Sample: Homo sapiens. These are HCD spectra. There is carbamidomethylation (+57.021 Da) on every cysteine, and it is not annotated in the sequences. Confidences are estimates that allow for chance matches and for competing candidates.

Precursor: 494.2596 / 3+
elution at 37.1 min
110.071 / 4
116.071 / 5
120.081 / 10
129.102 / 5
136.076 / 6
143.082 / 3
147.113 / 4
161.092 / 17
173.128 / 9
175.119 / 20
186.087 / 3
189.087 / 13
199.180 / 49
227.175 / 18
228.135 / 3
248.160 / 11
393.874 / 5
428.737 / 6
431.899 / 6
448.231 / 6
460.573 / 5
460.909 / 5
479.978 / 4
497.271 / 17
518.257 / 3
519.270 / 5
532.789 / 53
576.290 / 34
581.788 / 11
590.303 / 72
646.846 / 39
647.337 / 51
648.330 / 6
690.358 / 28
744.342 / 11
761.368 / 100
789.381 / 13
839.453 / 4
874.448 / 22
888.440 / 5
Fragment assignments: 175.119 (y1) | 428.737 (y8 2+) | 497.271 (y9 2+) | 532.789 (y10 2+) | 590.303 (y11 2+) | 393.874 (y11 3+) | 646.846 (y12 2+) | 690.358 (y13 2+) | 460.573 (y13 3+) | 189.087 (b2) | 839.453 (y8-NH3) | 581.788 (y11-NH3 2+) | 161.092 (a2) | 228.135 (int GVA) | 110.071 (immonium H) | 460.909 (y13 3+ 13C)
Interpretation: TSIDAHNGVAPSRR (0.99)
Mods: none; Theoretical neutral mass: 1479.7542 Da; Precursor mass error: +1.8 ppm; Explained intensity: 44%; Precursor neutral mass: 1479.757 Da